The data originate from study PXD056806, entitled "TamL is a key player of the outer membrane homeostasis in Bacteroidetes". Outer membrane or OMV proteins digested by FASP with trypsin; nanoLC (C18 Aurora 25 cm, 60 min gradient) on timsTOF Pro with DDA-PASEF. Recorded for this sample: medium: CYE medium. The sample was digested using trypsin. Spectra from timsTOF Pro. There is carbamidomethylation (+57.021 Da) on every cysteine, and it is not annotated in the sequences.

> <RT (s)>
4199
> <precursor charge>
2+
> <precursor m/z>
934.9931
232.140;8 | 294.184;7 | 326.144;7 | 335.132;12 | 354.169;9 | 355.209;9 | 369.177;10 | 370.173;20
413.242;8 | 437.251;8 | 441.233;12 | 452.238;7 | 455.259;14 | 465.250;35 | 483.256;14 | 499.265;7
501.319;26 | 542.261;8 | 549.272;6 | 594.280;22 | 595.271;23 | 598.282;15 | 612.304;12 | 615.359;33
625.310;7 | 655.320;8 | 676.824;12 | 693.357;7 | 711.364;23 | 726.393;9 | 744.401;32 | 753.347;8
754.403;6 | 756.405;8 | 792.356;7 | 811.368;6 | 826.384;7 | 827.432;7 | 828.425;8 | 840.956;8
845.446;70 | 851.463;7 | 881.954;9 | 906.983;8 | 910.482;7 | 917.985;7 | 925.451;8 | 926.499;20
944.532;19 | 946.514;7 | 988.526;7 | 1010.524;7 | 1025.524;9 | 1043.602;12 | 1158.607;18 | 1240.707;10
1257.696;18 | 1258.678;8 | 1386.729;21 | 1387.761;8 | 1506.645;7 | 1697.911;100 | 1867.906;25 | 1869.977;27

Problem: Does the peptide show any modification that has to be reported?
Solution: None to report.

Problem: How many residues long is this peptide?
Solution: 18 residues in total.

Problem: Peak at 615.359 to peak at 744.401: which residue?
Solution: The difference is 129.042, which corresponds to glutamate (E), residue mass 129.043.

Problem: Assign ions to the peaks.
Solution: y2 +GR = 232.140, y5 +GVL = 501.319, y6 +N = 615.359, y7 +E = 744.401, y8 +T = 845.446, y9 +V = 944.532, y10 +V = 1043.602, y11 +D = 1158.607, y12 +V = 1257.696, y13 +E = 1386.729, y16 +PTI = 1697.911, b4 = 370.173, b5 +I = 483.256, b6 +E = 612.304, b7 +V = 711.364, b8 +D = 826.384, b9 +V = 925.451, y7-18 = 726.393, y8-18 = 827.432, y8-17 = 828.425, y9-18 = 926.499, y16-17^2 = 840.956, b5-18 = 465.250, b6-18 = 594.280, b6-17 = 595.271, b7-18 = 693.357, int VDVV = 413.242, int PTIE = 441.233

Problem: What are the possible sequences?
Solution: {"GNPTIEVDVVTENGVLGR": 0.99}

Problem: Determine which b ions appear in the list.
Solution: b4, b5, b6, b7, b8 and b9.

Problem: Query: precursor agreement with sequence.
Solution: Referenced to the computed m/z of 934.9893, the error is +4.1 ppm.

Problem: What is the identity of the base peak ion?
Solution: Assignment for m/z 1697.911: y16, i.e. the last 16 residues (PTIEVDVVTENGVLGR), charge 1+.

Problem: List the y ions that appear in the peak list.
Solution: y2, y5, y6, y7, y8, y9, y10, y11, y12, y13 and y16.